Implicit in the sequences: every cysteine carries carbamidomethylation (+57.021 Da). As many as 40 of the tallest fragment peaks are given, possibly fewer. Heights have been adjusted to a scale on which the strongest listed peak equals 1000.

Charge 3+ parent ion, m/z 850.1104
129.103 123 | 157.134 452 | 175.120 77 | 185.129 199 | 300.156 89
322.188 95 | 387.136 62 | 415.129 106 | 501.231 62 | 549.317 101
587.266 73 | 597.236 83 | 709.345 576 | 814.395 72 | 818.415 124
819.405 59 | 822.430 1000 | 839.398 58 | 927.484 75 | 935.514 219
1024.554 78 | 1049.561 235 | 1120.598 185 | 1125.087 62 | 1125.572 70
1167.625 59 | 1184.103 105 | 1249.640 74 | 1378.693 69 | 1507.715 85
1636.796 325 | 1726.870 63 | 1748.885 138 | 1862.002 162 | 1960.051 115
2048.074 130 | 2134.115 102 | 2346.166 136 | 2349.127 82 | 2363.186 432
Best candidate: ALDNSSVIIKEEEANILCNIFR, 99%
Modified residues: only the fixed ones
Precursor mass error: +3.6 ppm
Matched intensity: 68%
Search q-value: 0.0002
From protein: GH12158p (anon-WO0140519.42, Q9VFT7)
Species: Drosophila melanogaster
What each peak is: 822.430 -> y6, 709.345 -> y5, 157.134 -> a2, 1049.561 -> y8, 935.514 -> y7, 185.129 -> b2, 1120.598 -> y9, 1862.002 -> y15, 1748.885 -> y14, 2346.166 -> y20-H2O, 2048.074 -> y17, 818.415 -> y13++, 549.317 -> y4, 322.188 -> y2, 300.156 -> b3, 1507.715 -> y12, 1024.554 -> y17++, 175.120 -> y1, 1249.640 -> y10, 1378.693 -> y11, 1125.087 -> y19++, 501.231 -> b5

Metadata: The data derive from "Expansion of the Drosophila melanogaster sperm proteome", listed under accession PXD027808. Organism of origin: Drosophila melanogaster. The sample: strain: w1118; material: sperm from seminal vesicles; time: 7 days old; medium: cornmeal medium. Digestion protease: trypsin. The mass spectrometer used for acquisition was Q Exactive.